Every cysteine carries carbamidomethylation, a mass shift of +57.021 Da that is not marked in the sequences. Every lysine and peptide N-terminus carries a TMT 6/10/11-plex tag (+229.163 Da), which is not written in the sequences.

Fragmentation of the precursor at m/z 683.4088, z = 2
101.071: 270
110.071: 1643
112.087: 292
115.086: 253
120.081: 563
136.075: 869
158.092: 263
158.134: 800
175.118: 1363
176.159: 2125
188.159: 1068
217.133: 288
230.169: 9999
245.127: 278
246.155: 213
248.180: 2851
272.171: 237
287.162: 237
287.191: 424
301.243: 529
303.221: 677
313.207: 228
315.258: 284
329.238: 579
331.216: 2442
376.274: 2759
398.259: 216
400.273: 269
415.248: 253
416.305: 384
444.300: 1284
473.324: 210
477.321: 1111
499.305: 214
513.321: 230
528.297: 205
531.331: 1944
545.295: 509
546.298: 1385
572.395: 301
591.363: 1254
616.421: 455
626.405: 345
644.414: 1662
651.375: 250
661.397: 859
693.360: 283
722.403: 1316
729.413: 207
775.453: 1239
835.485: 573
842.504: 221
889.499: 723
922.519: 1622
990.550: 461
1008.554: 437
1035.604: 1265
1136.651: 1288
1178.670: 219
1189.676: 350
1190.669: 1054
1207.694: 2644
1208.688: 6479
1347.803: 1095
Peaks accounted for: y1 376.274, y2 477.321, y3 591.363, y4 722.403, y5 835.485, y6 922.519, y7 1035.604, b1 331.216, b2 444.300, b3 531.331, b4 644.414, b5 775.453, b6 889.499, b7 990.550, b3-H2O 513.321, b4-H2O 626.405, a1 303.221, a2 416.305, a4 616.421, cleaved tag 230.169
Best hit: TLSLMNTK
Confidence in the match: 0.99
Other contenders: none
Calculated mass: 1364.8103 Da
Precursor error: -5.3 ppm
Matched intensity: 48%
Cleavages seen: 7 of 7
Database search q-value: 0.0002
Protein: HEPN domain-containing protein (NEMVEDRAFT_v1g199235, A7RMC3)
Residues: 2200-2207
Organism: Nematostella vectensis

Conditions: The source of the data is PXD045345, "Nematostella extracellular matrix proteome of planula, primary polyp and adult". Taxon: Nematostella vectensis. The peptides come from proteins digested with trypsin. The mass spectrometer used for acquisition was Q Exactive.